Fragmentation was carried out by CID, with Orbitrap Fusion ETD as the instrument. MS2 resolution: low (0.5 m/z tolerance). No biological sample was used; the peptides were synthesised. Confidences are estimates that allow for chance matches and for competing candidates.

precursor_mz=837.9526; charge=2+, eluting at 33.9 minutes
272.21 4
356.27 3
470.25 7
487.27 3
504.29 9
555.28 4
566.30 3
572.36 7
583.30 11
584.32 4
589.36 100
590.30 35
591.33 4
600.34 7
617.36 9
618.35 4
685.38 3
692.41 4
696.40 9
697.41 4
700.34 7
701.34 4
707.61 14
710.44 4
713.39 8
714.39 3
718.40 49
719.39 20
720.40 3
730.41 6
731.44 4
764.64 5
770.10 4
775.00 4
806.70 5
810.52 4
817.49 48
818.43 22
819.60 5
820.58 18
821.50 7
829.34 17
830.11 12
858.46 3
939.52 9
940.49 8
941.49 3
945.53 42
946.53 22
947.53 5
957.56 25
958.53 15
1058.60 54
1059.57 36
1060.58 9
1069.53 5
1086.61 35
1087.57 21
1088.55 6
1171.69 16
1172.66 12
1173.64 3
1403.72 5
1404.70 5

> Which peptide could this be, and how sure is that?
#1 FNNQILKVEPGYPR, 0.99

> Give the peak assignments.
* 272.21 = y2
* 589.36 = y5
* 718.40 = y6
* 817.49 = y7
* 945.53 = y8
* 1058.60 = y9
* 1171.69 = y10
* 707.61 = y12++
* 764.64 = y13++
* 504.29 = b4
* 617.36 = b5
* 730.41 = b6
* 858.46 = b7
* 957.56 = b8
* 1086.61 = b9
* 1403.72 = b12
* 572.36 = y5-NH3
* 700.34 = y6-H2O
* 487.27 = b4-NH3
* 600.34 = b5-NH3
* 713.39 = b6-NH3
* 939.52 = b8-H2O
* 1069.53 = b9-NH3
* 590.30 = y5 iso1
* 618.35 = b5 iso1
* 714.39 = b6-NH3 iso1
* 719.39 = y6 iso1
* 818.43 = y7 iso1
* 946.53 = y8 iso1
* 958.53 = b8 iso1
* 1059.57 = y9 iso1
* 1087.57 = b9 iso1
* 1172.66 = y10 iso1
* 1404.70 = b12 iso1

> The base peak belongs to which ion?
m/z 589.36 is labelled y5, which refers to the last 5 residues (PGYPR), charge 1+.

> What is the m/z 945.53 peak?
m/z 945.53 is y8: the last 8 residues (KVEPGYPR), charge 1+.